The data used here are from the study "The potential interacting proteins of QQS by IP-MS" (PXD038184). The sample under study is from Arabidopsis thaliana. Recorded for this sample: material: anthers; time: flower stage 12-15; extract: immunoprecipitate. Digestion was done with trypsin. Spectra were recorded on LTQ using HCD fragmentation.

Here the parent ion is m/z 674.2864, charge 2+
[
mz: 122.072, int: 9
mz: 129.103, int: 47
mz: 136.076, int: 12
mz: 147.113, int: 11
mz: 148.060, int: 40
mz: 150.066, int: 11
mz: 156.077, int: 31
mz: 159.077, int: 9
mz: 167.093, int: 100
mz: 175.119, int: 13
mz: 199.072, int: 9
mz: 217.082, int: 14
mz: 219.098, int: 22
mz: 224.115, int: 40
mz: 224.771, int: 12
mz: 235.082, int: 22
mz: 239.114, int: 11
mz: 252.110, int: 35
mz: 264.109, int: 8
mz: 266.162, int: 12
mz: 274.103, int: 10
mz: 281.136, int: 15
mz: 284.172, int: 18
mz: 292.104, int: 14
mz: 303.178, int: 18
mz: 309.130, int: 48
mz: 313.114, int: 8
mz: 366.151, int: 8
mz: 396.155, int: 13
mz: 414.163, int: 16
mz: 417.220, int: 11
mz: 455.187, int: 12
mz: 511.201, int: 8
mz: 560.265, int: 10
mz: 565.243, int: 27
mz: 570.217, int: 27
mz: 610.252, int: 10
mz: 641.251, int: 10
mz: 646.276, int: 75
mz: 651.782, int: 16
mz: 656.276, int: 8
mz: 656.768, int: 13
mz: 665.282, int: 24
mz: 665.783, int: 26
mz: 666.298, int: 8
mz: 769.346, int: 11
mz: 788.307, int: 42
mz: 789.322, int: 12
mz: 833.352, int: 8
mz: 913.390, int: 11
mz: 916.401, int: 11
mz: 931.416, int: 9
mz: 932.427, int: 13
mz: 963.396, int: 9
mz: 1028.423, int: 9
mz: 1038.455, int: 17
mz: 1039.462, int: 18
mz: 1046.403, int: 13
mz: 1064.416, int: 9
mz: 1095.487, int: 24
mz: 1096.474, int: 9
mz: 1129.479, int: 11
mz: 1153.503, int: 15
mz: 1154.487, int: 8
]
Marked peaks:
y1 148.060
b2-H2O 199.072
b2 217.082
y2 219.098
b3 274.103
b5-H2O 414.163
internal-PGAGGD 455.187
b6 560.265
b13²⁺ 565.243
precursor-H2O²⁺ 665.282
precursor-H2O²⁺ isotope 665.783
y9 788.307
y10 916.401
b13 1129.479
First choice: TN(+0.98)GSAKPGAGGDDAE
Estimated confidence: 0.85
Calculated mass: 1346.5586 Da; Mass error: -0.3 ppm; Intensity explained: 23%; Precursor neutral mass: 1346.558 Da; Order not fixed by the main ion series: T1-N2, S4-A5, P7-D13